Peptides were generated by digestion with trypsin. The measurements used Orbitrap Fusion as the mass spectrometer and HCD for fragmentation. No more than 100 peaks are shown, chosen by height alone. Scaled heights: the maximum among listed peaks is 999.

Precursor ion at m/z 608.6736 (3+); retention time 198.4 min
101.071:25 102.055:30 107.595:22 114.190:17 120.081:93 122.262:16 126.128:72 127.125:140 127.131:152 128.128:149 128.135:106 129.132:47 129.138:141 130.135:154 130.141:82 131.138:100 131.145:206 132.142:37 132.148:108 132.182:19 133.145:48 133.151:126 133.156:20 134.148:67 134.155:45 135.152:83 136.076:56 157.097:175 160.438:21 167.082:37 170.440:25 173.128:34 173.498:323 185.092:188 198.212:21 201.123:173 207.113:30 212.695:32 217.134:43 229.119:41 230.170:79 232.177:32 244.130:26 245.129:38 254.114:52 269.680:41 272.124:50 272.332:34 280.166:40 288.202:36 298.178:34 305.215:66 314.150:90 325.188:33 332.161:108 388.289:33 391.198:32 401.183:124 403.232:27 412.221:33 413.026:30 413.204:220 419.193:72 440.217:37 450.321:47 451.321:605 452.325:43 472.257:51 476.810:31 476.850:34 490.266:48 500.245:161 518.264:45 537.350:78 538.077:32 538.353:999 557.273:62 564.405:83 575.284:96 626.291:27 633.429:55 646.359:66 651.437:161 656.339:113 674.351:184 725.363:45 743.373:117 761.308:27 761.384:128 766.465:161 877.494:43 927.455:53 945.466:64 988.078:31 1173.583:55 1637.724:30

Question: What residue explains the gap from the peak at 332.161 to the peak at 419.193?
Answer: The gap comes to 87.032. The residue that fits is serine (S), residue mass 87.032.

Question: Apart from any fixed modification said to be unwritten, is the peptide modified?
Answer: Yes, namely a TMTpro tag on K15.

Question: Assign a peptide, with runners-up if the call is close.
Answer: SPFSVGVSPSLDLSK[+304.2071] (99%)

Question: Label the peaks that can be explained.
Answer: imm(F) 120.08 | reporter ion 126.13 | reporter ion 127.13 | reporter ion 127.13 | reporter ion 128.13 | reporter ion 128.14 | reporter ion 129.13 | reporter ion 129.14 | reporter ion 130.14 | reporter ion 130.14 | reporter ion 131.14 | reporter ion 131.15 | reporter ion 132.14 | reporter ion 132.15 | reporter ion 133.15 | reporter ion 133.15 | reporter ion 133.16 | reporter ion 134.15 | reporter ion 134.16 | reporter ion 135.15 | a2 157.10 | b2-H2O 167.08 | internal SL-CO 173.13 | b2 185.09 | internal SL 201.12 | internal PF-CO 217.13 | internal LD 229.12 | internal SVG 244.13 | internal PF 245.13 | internal SPS-H2O 254.11 | y2^2 269.68 | internal SPS 272.12 | internal PSL-H2O 280.17 | internal PSL 298.18 | cleaved tag 305.22 | b3-H2O 314.15 | b3 332.16 | a4 391.20 | b4-H2O 401.18 | internal PSLD 413.20 | b4 419.19 | y1 451.32 | y1 13C 452.33 | a5 490.27 | b5 518.26 | y2 538.35 | b6-H2O 557.27 | b6 575.28 | y3-H2O 633.43 | a7 646.36 | y3 651.44 | b7-H2O 656.34 | b7 674.35 | b8-H2O 743.37 | b8 761.38 | y4 766.47 | b10-H2O 927.46 | b10 945.47 | b12 1173.58

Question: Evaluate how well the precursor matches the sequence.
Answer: Calc. m/z 608.6740, error -0.6 ppm.

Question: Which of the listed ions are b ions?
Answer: b2, b3, b4, b5, b6, b7, b8, b10 and b12.

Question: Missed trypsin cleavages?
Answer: Zero.

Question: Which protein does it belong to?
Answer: Filamin-A (Flna, Q8BTM8), residues 959 to 973.